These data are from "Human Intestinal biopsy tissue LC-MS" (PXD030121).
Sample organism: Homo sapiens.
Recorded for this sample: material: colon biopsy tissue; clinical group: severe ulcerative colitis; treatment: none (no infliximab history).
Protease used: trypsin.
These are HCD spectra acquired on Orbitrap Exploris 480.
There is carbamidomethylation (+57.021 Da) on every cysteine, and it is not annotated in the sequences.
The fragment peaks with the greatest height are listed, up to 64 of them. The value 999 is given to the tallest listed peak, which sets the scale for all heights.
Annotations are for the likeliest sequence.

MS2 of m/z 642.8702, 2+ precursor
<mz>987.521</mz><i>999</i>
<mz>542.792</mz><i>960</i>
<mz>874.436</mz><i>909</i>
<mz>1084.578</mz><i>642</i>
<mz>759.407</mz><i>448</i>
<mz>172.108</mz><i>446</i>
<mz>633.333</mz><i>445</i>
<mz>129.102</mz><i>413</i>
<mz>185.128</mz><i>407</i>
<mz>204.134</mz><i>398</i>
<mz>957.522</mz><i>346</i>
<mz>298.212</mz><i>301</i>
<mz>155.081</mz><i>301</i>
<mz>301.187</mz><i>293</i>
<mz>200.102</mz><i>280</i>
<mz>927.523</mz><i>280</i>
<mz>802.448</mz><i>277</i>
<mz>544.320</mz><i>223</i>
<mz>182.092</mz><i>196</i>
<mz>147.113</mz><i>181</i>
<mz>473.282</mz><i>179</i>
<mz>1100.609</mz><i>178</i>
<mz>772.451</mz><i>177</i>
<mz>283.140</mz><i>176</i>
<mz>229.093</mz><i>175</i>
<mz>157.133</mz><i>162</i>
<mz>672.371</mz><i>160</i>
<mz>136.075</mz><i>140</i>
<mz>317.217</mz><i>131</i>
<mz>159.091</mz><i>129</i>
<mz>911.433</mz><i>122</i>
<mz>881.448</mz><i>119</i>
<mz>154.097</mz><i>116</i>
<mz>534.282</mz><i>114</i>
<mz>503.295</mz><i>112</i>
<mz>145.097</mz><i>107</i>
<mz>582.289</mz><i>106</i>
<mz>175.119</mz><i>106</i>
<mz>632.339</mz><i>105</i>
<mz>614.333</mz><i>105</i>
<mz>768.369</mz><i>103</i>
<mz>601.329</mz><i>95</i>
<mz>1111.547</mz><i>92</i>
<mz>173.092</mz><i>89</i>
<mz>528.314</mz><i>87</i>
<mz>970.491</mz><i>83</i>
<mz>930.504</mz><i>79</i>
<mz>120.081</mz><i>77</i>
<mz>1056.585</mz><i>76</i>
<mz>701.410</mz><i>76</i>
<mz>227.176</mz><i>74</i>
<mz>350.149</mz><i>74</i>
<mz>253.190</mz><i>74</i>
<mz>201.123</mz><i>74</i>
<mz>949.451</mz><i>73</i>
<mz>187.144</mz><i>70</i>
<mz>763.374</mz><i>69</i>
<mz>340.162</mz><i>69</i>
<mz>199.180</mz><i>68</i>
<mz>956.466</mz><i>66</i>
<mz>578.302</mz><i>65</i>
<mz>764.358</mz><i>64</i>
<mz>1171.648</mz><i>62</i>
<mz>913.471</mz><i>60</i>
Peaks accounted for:
175.12 y1+ +R
473.28 y4+ +GQI
544.32 y5+ +A
672.37 y6+ +Q
759.41 y7+ +S
874.44 y8+ +D
987.52 y9+ +L
1100.61 y10+ +I
1171.65 y11+ +A
185.13 b2+ +LA
298.21 b3+ +I
970.49 y9-NH3+
157.13 a2+
Possible sequences:
#1 LAILDSQAGQIR: 99%
Elemental formula: C55H97N17O18
Explained intensity: 32%
Cleavages seen: 9 of 11
From protein: Pleckstrin homology-like domain family B member 1 (PHLDB1, Q86UU1)
Residues: 848-859
Species: Homo sapiens
Order taken from the database: G9-I11